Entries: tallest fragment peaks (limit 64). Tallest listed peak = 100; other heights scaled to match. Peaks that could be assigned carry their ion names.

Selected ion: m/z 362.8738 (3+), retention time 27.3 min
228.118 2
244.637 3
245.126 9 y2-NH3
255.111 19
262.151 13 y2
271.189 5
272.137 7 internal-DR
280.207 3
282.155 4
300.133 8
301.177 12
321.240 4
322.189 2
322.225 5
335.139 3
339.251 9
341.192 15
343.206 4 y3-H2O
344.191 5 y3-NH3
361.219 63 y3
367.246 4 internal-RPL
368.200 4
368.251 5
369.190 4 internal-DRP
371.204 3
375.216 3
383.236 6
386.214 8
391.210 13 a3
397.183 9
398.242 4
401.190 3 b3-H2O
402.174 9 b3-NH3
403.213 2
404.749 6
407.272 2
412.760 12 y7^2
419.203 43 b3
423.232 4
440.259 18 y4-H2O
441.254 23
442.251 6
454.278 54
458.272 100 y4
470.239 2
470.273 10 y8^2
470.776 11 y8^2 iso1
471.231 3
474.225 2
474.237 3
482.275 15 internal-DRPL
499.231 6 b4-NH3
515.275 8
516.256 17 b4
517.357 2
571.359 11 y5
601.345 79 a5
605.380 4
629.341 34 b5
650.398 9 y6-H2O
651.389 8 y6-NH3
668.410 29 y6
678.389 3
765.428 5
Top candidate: FDRPLPVSR
Assignment confidence: very high
Modified residues: none; Formula: C49H79N15O13; Mass error: +1.3 ppm; Intensity explained: 67%; Protein: Proteasome subunit alpha type-1 (PSMA1, P25786); Neutral mass: 1085.600 Da

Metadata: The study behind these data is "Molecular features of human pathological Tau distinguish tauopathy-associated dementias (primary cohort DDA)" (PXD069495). The material is from Homo sapiens. Pathological Tau was isolated from post-mortem brains of people with different tauopathies (Alzheimer disease, familial AD, chronic traumatic encephalopathy, corticobasal degeneration, Pick's disease, progressive supranuclear palsy, dementia with Lewy bodies) and healthy controls to map disease-specific post-translational modifications. This subset holds data-dependent acquisition runs of sarkosyl-insoluble Tau fractions from Alzheimer disease and chronic traumatic encephalopathy cases. Sample details: material: cerebral cortex; clinical group: chronic traumatic encephalopathy; extract: sarkosyl-insoluble fraction. Protease: trypsin. Spectra from timsTOF Pro.